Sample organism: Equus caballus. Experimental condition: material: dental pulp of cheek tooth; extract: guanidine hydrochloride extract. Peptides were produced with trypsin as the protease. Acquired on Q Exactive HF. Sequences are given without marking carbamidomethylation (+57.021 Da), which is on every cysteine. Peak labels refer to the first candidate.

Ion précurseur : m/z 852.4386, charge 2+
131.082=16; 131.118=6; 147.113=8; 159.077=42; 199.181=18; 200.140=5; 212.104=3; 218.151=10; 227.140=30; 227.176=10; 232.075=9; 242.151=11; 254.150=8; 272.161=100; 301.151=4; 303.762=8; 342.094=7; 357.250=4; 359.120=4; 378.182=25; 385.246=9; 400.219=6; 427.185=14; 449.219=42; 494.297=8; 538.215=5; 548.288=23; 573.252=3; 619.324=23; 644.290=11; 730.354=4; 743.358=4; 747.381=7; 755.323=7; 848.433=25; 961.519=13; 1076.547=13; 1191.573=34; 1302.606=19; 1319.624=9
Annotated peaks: 131.082 a2 | 147.113 y1 | 159.077 b2 | 199.181 int LL-CO | 200.140 y2-H2O | 218.151 y2 | 227.176 int LL | 232.075 int AC | 242.151 int LQ | 254.150 b3-H2O | 272.161 b3 | 301.151 int TQA | 357.250 a4 | 359.120 int QDD | 378.182 y3 | 385.246 b4 | 400.219 int TQAV | 449.219 y4 | 548.288 y5 | 619.324 y6 | 730.354 y7-NH3 | 743.358 b7 | 747.381 y7 | 848.433 y8 | 961.519 y9 | 1076.547 y10 | 1191.573 y11 | 1302.606 y12-NH3 | 1319.624 y12
Leading candidate: SALLQDDITQAVACAK - almost certain, 99%
Molecular formula: C71H122N20O26S
Mass error: +3.9 ppm
From protein: lysozyme (LYZ, F7CU94)
Residues: 100-115
Protein's organism: Equus caballus
Precursor neutral mass: 1702.863 Da
Order not fixed by the main ion series: S1-A2